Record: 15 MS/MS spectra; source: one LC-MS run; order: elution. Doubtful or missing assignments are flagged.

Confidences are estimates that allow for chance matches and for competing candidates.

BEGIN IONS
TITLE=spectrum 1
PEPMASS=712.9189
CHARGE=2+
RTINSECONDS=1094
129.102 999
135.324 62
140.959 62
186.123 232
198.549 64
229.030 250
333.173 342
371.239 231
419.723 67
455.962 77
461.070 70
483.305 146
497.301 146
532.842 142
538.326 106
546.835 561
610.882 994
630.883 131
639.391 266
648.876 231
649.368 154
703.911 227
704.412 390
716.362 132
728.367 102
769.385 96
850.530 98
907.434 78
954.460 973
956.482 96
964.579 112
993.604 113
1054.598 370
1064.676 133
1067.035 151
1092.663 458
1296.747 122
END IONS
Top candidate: KGGKGPVRNVVKGE (very strong)
Calculated monoisotopic mass: 1423.8259 Da | Organism: Homo sapiens
Identified fragments:
- 333.173: y3 +KGE
- 1054.598: y10
- 1296.747: y13 +GGK
- 648.876: y13^2+
- 186.123: b2 +KG
- 371.239: b4 +GK
- 993.604: b10
- 497.301: b10^2+
- 1092.663: b11 +V
- 546.835: b11^2+
- 610.882: b12^2+ +K
- 639.391: b13^2+ +G
- 538.326: b11-17^2+
- 630.883: b13-17^2+
- 703.911: p-18^2+
- 704.412: p-17^2+

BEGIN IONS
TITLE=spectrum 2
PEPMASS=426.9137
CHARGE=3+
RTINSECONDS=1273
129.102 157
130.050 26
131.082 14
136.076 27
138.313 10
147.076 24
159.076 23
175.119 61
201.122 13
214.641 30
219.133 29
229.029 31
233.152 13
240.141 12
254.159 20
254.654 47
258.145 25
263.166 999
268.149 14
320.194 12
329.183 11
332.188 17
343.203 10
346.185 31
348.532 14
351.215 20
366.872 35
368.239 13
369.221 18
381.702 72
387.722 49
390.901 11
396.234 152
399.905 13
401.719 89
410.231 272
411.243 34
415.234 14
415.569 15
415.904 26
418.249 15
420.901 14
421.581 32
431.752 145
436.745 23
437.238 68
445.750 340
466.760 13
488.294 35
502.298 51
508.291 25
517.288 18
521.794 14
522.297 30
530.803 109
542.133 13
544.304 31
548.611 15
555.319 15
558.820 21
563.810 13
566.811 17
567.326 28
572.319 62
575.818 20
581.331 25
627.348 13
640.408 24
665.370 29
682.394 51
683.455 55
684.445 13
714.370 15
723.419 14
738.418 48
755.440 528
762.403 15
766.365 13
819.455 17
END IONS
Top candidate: KPRAASAHAIGTV (very strong)
Calculated monoisotopic mass: 1277.7204 Da | Organism: Homo sapiens
Identified fragments:
- 219.133: y2 +TV
- 575.818: y12^2+
- 682.394: b7
- 819.455: b8 +H
- 410.231: b8^2+
- 445.750: b9^2+ +A
- 530.803: b11^2+ +IG
- 581.331: b12^2+ +T
- 201.122: y2-18
- 258.145: y3-18
- 566.811: y12-18^2+
- 665.370: b7-17
- 401.719: b8-17^2+
- 436.745: b9-18^2+
- 437.238: b9-17^2+
- 521.794: b11-18^2+
- 572.319: b12-18^2+
- 396.234: internal-PRAA

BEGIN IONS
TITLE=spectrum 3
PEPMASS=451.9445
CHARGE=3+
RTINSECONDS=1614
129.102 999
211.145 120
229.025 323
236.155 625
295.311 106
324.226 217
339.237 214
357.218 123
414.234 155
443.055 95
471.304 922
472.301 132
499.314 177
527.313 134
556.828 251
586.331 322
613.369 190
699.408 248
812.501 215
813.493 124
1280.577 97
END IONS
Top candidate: KLDGKLIDPKRA (very strong)
Calculated monoisotopic mass: 1352.8140 Da | Organism: Homo sapiens
Identified fragments:
- 471.304: y4
- 236.155: y4^2+
- 586.331: y5 +D
- 699.408: y6 +I
- 812.501: y7 +L
- 499.314: y9^2+ +GK
- 556.828: y10^2+ +D
- 613.369: y11^2+ +L
- 357.218: b3 +KLD
- 414.234: b4 +G

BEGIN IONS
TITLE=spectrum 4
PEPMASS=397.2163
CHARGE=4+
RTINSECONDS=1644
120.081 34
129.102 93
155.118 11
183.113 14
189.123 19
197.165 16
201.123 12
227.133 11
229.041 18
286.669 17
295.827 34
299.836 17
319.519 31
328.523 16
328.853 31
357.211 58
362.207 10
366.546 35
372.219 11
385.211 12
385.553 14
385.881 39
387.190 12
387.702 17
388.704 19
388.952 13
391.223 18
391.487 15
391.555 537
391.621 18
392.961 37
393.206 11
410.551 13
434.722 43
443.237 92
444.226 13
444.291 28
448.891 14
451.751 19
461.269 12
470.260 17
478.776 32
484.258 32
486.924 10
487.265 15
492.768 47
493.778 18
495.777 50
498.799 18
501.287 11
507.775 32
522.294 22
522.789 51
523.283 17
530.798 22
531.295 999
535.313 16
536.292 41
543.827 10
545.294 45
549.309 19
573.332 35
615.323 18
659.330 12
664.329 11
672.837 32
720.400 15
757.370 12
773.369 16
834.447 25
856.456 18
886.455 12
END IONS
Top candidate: KIDSQKLNFREHA (strong)
Calculated monoisotopic mass: 1584.8372 Da | Organism: Homo sapiens
Identified fragments:
- 659.330: y5
- 773.369: y6 +N
- 387.190: y6^2+
- 886.455: y7 +L
- 507.775: y8^2+ +K
- 615.323: y10^2+ +SQ
- 410.551: y10^3+
- 672.837: y11^2+ +D
- 448.891: y11^3+
- 357.211: b3 +KID
- 434.722: y7-18^2+
- 664.329: y11-17^2+
- 392.961: p-17^4+
- 120.081: imm F

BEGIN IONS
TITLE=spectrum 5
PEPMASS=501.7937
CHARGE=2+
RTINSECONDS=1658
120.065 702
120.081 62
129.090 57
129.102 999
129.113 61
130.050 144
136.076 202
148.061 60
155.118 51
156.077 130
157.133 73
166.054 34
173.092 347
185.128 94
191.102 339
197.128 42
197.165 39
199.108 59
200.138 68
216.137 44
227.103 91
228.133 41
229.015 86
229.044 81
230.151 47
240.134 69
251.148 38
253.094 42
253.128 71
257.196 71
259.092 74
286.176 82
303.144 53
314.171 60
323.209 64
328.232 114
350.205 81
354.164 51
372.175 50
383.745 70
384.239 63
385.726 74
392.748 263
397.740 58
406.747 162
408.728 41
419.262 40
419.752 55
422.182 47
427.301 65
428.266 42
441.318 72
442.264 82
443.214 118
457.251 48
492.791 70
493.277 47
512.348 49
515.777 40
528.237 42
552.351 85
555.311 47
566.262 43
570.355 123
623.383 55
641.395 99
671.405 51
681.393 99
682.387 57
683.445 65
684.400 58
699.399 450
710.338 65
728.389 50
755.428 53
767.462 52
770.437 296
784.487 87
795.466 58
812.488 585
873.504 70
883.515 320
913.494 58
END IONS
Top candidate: KKALEELAT (very strong)
Calculated monoisotopic mass: 1001.5757 Da | Organism: Homo sapiens
Identified fragments:
- 120.065: y1 +T
- 191.102: y2 +A
- 257.196: b2 +KK
- 328.232: b3 +A
- 441.318: b4 +L
- 570.355: b5 +E
- 699.399: b6 +E
- 350.205: b6^2+
- 812.488: b7 +L
- 406.747: b7^2+
- 883.515: b8 +A
- 442.264: b8^2+
- 173.092: y2-18
- 286.176: y3-18
- 728.389: y7-18
- 552.351: b5-18
- 681.393: b6-18
- 795.466: b7-17
- 397.740: b7-18^2+
- 671.405: a6
- 784.487: a7
- 492.791: p-18^2+
- 493.277: p-17^2+
- 157.133: internal-AL-28
- 185.128: internal-AL
- 200.138: internal-KA
- 259.092: internal-EE
- 314.171: internal-ALE
- 354.164: internal-LEE-18
- 372.175: internal-LEE
- 443.214: internal-ALEE

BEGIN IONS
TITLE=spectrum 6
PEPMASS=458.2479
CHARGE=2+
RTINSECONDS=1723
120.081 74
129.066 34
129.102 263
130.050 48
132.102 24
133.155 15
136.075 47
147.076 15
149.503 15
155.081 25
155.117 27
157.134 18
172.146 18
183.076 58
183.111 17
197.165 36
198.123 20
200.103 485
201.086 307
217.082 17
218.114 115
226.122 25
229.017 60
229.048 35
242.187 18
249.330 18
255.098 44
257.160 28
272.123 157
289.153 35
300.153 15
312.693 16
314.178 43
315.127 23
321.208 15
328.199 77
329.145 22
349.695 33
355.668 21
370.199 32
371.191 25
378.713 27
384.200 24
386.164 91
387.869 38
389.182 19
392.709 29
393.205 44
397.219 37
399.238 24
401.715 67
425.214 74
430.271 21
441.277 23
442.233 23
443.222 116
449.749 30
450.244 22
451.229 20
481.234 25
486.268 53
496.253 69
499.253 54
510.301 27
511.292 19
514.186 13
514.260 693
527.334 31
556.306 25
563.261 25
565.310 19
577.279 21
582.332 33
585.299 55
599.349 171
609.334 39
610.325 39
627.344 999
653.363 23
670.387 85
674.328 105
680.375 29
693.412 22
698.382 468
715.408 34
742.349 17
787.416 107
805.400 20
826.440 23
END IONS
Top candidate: KGAADAIAQA (very strong)
Calculated monoisotopic mass: 914.4821 Da | Organism: Homo sapiens
Identified fragments:
- 218.114: y2 +QA
- 289.153: y3 +A
- 257.160: b3 +KGA
- 328.199: b4 +A
- 443.222: b5 +D
- 514.260: b6 +A
- 627.344: b7 +I
- 314.178: b7^2+
- 698.382: b8 +A
- 349.695: b8^2+
- 826.440: b9 +Q
- 200.103: y2-18
- 201.086: y2-17
- 272.123: y3-17
- 425.214: b5-18
- 496.253: b6-18
- 609.334: b7-18
- 610.325: b7-17
- 680.375: b8-18
- 486.268: a6
- 599.349: a7
- 670.387: a8
- 129.066: internal-GA
- 300.153: internal-DAI
- 315.127: internal-GAAD
- 329.145: internal-AADA
- 371.191: internal-ADAI

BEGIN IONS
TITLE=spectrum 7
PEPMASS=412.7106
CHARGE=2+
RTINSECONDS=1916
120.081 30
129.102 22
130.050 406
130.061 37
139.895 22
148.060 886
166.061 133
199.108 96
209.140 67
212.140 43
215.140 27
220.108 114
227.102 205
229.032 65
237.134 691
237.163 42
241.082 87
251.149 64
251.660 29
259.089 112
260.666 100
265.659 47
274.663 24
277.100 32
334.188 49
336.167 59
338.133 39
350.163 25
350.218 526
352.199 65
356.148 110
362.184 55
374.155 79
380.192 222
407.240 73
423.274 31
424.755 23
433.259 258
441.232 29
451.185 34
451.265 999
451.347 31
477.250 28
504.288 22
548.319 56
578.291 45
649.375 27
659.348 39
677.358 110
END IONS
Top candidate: VHLTPEE (very strong)
Calculated monoisotopic mass: 823.4076 Da
Identified fragments:
- 148.060: y1 +E
- 277.100: y2 +E
- 374.155: y3 +P
- 237.134: b2 +VH
- 350.218: b3 +L
- 451.265: b4 +T
- 548.319: b5 +P
- 274.663: b5^2+
- 677.358: b6 +E
- 130.050: y1-18
- 259.089: y2-18
- 356.148: y3-18
- 433.259: b4-18
- 265.659: b5-18^2+
- 659.348: b6-18
- 209.140: a2
- 423.274: a4
- 199.108: internal-TP
- 215.140: internal-LT
- 227.102: internal-PE
- 251.149: internal-HL
- 334.188: internal-HLT-18
- 352.199: internal-HLT
- 441.232: internal-LTPE

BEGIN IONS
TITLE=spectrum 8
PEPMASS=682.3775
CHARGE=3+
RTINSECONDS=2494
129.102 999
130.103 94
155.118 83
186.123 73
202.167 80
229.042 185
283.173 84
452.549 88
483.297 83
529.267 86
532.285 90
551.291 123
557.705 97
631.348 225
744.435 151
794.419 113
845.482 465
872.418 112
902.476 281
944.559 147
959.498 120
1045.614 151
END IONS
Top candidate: KITGC[Carbamidomethyl]ASPGKTVTIVVRGSN (strong)
Calculated monoisotopic mass: 2044.1099 Da | Organism: Homo sapiens
Identified fragments:
- 532.285: y5
- 631.348: y6 +V
- 744.435: y7 +I
- 845.482: y8 +T
- 944.559: y9 +V
- 1045.614: y10 +T
- 902.476: y18^2+
- 872.418: b9
- 551.291: b11^2+ +KT
- 186.123: internal-GK
- 483.297: internal-PGKTV

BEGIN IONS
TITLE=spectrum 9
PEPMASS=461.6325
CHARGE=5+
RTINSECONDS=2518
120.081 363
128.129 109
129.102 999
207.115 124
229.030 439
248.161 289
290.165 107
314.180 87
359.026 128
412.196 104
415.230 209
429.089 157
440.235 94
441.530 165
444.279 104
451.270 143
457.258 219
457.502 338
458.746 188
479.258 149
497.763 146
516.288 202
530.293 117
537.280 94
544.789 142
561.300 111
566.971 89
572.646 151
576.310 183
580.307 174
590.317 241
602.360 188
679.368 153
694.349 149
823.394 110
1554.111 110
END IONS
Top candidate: KKWENPTQNNAGLEDFERK (weak)
Identified fragments:
- 290.165: y4^2+
- 694.349: y5 +D
- 823.394: y6 +E
- 412.196: y6^2+
- 129.102: b2^2+ +KK
- 415.230: y3-17
- 497.763: b8-18^2+
- 120.081: imm F

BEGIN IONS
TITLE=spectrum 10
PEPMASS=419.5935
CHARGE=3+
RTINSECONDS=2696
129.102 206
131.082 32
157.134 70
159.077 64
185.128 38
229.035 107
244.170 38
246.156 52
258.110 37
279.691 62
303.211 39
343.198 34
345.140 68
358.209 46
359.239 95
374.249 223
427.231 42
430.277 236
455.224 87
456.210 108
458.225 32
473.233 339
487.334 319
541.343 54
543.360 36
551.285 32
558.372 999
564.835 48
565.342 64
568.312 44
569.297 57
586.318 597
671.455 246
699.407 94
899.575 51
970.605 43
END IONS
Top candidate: KSAADIIALARK (very strong)
Calculated monoisotopic mass: 1255.7612 Da | Organism: Homo sapiens
Identified fragments:
- 303.211: y2 +RK
- 374.249: y3 +A
- 487.334: y4 +L
- 244.170: y4^2+
- 558.372: y5 +A
- 279.691: y5^2+
- 671.455: y6 +I
- 899.575: y8 +DI
- 970.605: y9 +A
- 564.835: y11^2+ +SA
- 358.209: b4
- 473.233: b5 +D
- 586.318: b6 +I
- 699.407: b7 +I
- 129.102: y1-18
- 541.343: y5-17
- 455.224: b5-18
- 456.210: b5-17
- 568.312: b6-18
- 569.297: b6-17
- 131.082: internal-SA-28
- 157.134: internal-IA-28
- 159.077: internal-SA
- 185.128: internal-IA
- 258.110: internal-AAD
- 345.140: internal-SAAD
- 565.342: y11^2+ iso1

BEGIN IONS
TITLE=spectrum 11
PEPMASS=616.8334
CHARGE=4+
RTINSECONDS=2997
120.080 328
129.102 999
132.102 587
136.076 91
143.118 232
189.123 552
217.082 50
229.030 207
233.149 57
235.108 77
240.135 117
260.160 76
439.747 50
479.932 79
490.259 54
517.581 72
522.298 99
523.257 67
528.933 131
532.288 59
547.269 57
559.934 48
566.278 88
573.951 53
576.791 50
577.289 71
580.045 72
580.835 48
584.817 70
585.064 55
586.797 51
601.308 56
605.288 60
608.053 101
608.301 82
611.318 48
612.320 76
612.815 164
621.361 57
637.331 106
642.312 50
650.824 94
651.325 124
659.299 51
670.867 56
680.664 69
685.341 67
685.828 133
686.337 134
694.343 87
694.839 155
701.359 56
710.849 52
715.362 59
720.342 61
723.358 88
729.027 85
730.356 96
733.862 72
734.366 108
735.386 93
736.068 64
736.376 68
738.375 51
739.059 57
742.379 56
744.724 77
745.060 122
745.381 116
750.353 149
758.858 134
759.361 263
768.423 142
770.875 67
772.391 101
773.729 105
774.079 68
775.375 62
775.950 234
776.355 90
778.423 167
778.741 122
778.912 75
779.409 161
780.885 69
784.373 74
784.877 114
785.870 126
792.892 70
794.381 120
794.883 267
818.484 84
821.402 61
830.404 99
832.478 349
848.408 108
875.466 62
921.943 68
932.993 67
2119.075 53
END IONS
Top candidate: KQETLDGHMVVRSHARVSSLTL (strong)
Calculated monoisotopic mass: 2463.3016 Da | Organism: Homo sapiens
Identified fragments:
- 132.102: y1 +L
- 233.149: y2 +T
- 932.993: y17^2+
- 779.409: y21^3+
- 715.362: b6
- 772.391: b7 +G
- 2119.075: b19
- 744.724: b20^3+ +L
- 240.135: b2-17
- 120.080: b2-18^2+
- 745.060: b20^3+ iso1

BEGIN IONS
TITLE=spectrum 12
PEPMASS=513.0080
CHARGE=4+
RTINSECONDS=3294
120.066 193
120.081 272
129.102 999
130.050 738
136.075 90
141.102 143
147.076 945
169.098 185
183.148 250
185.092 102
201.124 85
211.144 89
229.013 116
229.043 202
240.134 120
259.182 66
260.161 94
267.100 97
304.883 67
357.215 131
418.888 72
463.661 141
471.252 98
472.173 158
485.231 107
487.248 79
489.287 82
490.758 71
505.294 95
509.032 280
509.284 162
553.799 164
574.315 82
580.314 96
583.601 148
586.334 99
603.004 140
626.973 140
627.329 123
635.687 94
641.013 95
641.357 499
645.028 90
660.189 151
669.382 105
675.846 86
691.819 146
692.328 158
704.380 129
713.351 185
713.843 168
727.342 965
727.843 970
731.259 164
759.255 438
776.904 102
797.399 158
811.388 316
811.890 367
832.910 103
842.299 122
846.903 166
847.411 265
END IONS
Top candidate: KWLNVHYHC[Carbamidomethyl]SGAPAAPLQ (strong)
Calculated monoisotopic mass: 2048.0050 Da | Organism: Homo sapiens
Identified fragments:
- 147.076: y1 +Q
- 260.161: y2 +L
- 357.215: y3 +P
- 471.252: b7^2+
- 691.819: b11^2+
- 727.342: b12^2+ +A
- 485.231: b12^3+
- 811.388: b14^2+ +PA
- 846.903: b15^2+ +A
- 130.050: y1-17
- 240.134: internal-APA
- 136.075: imm Y
- 727.843: b12^2+ iso1
- 811.890: b14^2+ iso1
- 847.411: b15^2+ iso1

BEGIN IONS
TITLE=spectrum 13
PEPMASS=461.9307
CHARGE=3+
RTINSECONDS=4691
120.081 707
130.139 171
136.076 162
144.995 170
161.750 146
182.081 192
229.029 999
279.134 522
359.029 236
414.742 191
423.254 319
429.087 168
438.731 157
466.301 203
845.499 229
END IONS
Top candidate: KLRYVANLFPY (moderate); or KLRYVANIFPY (very weak)
I/L variants: identical fragment masses.
Identified fragments, taking the likeliest candidate:
- 182.081: y1 +Y
- 279.134: y2 +P
- 845.499: b7
- 423.254: b7^2+
- 414.742: b7-17^2+
- 120.081: imm F
- 136.076: imm Y

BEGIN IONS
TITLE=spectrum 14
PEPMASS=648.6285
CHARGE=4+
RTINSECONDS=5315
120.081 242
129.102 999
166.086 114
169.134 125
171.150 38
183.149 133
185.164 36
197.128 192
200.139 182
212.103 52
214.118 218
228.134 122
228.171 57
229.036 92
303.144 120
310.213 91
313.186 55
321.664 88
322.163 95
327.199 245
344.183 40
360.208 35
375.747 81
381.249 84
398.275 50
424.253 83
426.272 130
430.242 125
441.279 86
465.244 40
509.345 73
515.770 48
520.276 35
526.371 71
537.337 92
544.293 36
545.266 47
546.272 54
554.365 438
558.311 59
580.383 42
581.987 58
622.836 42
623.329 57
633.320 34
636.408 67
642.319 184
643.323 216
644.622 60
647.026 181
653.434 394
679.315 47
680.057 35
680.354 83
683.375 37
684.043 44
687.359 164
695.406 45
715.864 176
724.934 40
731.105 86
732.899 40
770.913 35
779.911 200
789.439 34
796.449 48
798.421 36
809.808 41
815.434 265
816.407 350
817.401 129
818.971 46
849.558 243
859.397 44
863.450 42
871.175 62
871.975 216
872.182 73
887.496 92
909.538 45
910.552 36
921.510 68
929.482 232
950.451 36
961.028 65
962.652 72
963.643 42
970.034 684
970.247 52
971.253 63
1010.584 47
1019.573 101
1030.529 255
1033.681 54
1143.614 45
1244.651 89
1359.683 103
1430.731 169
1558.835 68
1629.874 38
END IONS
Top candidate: KVVNIVPVIAKADTLTLEERVHF (very strong)
Calculated monoisotopic mass: 2590.4847 Da | Organism: Homo sapiens
Identified fragments:
- 166.086: y1 +F
- 303.144: y2 +H
- 558.311: y4 +RV
- 687.359: y5 +E
- 344.183: y5^2+
- 816.407: y6 +E
- 929.482: y7 +L
- 465.244: y7^2+
- 1030.529: y8 +T
- 515.770: y8^2+
- 1143.614: y9 +L
- 1244.651: y10 +T
- 622.836: y10^2+
- 1359.683: y11 +D
- 680.354: y11^2+
- 1430.731: y12 +A
- 715.864: y12^2+
- 1558.835: y13 +K
- 779.911: y13^2+
- 520.276: y13^3+
- 1629.874: y14 +A
- 815.434: y14^2+
- 871.975: y15^2+ +I
- 921.510: y16^2+ +V
- 970.034: y17^2+ +P
- 647.026: y17^3+
- 1019.573: y18^2+ +V
- 680.057: y18^3+
- 228.171: b2 +KV
- 441.279: b4 +VN
- 554.365: b5 +I
- 653.434: b6 +V
- 375.747: b7^2+ +P
- 849.558: b8 +V
- 962.652: b9 +I
- 1033.681: b10 +A
- 724.934: b14^2+
- 770.913: y13-18^2+
- 863.450: y15-17^2+
- 961.028: y17-18^2+
- 1010.584: y18-18^2+
- 310.213: b3-17
- 424.253: b4-17
- 537.337: b5-17
- 636.408: b6-17
- 526.371: a5
- 169.134: internal-VP-28
- 197.128: internal-VP
- 200.139: internal-AK
- 214.118: internal-VN
- 228.134: internal-NI
- 313.186: internal-VVN
- 327.199: internal-VNI
- 381.249: internal-PVIA
- 426.272: internal-VVNI
- 509.345: internal-PVIAK
- 580.383: internal-PVIAKA
- 120.081: imm F

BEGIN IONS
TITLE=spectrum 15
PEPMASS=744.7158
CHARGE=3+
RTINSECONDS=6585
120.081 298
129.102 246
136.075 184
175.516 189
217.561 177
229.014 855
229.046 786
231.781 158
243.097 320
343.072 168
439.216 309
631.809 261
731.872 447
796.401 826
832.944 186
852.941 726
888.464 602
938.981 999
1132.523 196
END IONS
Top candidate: [Acetyl]-AELTALESLIEMGFPRGRAE (strong)
Calculated monoisotopic mass: 2231.1256 Da | Organism: Homo sapiens
Identified fragments:
- 631.809: y11^2+
- 731.872: y13^2+ +SL
- 796.401: y14^2+ +E
- 852.941: y15^2+ +L
- 888.464: y16^2+ +A
- 938.981: y17^2+ +T
- 243.097: b2 +[Acetyl]-AE
- 1132.523: y10-17
- 439.216: b4-18
- 120.081: imm F

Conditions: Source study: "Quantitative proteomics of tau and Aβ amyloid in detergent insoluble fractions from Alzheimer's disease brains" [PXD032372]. Organism of origin: Homo sapiens. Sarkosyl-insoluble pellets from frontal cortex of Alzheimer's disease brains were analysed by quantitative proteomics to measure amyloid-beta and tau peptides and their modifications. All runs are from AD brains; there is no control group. Recorded for this sample: material: frontal cortex; clinical group: Alzheimer's disease. Enzyme: Lys-N. Mass spectrometer: Orbitrap Eclipse. Fragmentation method: HCD.